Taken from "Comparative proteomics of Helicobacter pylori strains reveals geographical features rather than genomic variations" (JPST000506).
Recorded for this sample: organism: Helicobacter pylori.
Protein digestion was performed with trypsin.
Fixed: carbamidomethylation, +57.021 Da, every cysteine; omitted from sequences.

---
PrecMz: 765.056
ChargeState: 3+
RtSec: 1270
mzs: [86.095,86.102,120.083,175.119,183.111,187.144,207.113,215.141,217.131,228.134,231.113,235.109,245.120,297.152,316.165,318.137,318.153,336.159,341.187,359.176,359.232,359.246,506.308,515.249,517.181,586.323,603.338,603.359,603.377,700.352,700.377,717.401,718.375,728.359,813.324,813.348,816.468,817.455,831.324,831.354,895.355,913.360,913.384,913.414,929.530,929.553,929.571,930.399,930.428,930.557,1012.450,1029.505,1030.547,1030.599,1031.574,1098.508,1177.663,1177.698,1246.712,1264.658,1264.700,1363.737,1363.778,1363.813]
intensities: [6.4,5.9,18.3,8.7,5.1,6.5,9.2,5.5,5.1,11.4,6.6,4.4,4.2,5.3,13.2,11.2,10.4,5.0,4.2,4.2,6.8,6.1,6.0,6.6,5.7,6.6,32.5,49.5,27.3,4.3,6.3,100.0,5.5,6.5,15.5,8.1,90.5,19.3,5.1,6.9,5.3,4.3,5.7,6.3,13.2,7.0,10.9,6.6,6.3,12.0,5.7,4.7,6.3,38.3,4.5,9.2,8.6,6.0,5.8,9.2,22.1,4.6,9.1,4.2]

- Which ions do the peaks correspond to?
  y(6)+ at 717.401, y(7)+ at 816.468, y(5)+ at 603.359, y(9)+ at 1030.599, y(11)+ at 1264.700, imm. F at 120.083, int PFA at 316.165, b(2)+ at 228.134, b(11)-H2O+ at 1098.508, int SF-CO at 207.113, y(12)+ at 1363.778, y(1)+ at 175.119, y(10)+ at 1177.663, b(8)-H2O+ at 813.348, y(8)+ at 929.553, b(8)+ at 831.354, b(5)+ at 515.249, y(5)-NH3+ at 586.323, imm. L/I at 86.095, b(9)+ at 930.428, y(6)-NH3+ at 700.377, y(4)+ at 506.308, b(10)-NH3+ at 1012.450, b(9)-NH3+ at 913.384, b(3)-H2O+ at 297.152, int SF at 235.109

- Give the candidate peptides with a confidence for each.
  LNSAEDNSVVSFTLVNPFALR
Posterior probability: 99%

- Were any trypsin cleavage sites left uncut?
  Missed sites: 0.

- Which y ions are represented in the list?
  y1, y4, y5, y6, y7, y8, y9, y10, y11 and y12.